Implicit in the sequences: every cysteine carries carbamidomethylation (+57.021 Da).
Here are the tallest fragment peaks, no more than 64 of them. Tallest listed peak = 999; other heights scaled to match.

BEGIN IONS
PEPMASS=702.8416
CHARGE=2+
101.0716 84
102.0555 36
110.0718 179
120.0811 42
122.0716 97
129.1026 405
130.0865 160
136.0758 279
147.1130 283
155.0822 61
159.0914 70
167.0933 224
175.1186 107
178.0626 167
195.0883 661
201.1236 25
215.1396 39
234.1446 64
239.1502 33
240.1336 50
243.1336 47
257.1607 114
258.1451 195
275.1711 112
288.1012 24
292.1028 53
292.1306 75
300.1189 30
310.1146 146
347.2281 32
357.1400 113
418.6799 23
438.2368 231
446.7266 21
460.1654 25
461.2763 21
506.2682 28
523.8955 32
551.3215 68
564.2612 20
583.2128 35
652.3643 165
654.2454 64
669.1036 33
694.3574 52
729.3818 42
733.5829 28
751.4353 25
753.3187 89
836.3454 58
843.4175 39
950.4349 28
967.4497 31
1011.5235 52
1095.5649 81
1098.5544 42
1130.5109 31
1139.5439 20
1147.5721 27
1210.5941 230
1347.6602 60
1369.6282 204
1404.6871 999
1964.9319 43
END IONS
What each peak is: 147.1130 [y1]; 275.1711 [y2]; 438.2368 [y3]; 551.3215 [y4]; 652.3643 [y5]; 751.4353 [y6]; 1095.5649 [y10]; 1210.5941 [y11]; 1347.6602 [y12]; 195.0883 [b2]; 310.1146 [b3]; 583.2128 [b6]; 654.2454 [b7]; 753.3187 [b8]; 967.4497 [b10]; 1130.5109 [b11]; 129.1026 [y1-18]; 130.0865 [y1-17]; 257.1607 [y2-18]; 258.1451 [y2-17]; 292.1028 [b3-18]; 836.3454 [b9-18]; 418.6799 [b9-18^2+]; 167.0933 [a2]; 201.1236 [internal VT]; 215.1396 [internal TL]; 292.1306 [internal YQ]; 101.0716 [imm(Q)]; 110.0718 [imm(H)]; 136.0758 [imm(Y)]
Assignment: GHDDSAAVTLYQK
Confidence: 99%
Mods: none
Formula: C60H93N17O22
Theoretical neutral mass: 1403.6681 Da
Bond coverage: 10 of 12
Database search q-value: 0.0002
Species: Trypanosoma brucei
Precursor neutral mass: 1403.669 Da
Order not shown by the fragments: D4-A6

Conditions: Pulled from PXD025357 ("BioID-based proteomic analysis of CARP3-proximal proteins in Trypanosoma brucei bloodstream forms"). organism=Trypanosoma brucei. Conditions of this sample: material: cells; time: bloodstream form. Proteolytic enzyme: trypsin. Spectra from Q Exactive. Fragment m/z values are singly charged equivalents where a charge could be assigned, and as recorded otherwise.